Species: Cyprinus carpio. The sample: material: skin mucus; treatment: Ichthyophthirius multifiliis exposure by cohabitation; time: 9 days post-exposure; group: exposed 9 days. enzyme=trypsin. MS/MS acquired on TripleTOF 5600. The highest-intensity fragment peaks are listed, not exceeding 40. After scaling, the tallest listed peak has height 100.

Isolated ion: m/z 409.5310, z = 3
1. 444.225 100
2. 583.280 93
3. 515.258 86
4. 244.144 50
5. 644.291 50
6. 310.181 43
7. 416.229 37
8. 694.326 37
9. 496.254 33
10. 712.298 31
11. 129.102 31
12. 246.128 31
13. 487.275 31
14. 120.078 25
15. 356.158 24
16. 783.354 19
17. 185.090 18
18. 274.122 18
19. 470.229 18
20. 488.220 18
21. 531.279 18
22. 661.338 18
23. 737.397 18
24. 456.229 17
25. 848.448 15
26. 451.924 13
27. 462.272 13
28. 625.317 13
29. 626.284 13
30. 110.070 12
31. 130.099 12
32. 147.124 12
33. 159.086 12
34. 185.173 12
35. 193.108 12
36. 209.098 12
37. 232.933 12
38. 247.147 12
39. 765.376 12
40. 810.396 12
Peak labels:
310.181,y(2)+
496.254,y(3)+
583.280,y(4)+
783.354,y(6)+
244.144,b(2)+
444.225,b(4)+
515.258,b(5)+
644.291,b(6)+
129.102,y(1)-H2O+
694.326,y(5)-H2O+
626.284,b(6)-H2O+
Putative peptide: SRAEAESWYK
Assignment confidence: 0.99
Modified residues: none
Elemental formula: C54H79N15O18
Mass error: -1.3 ppm
Order taken from the database: S1-R2, A3-E4, Y9-K10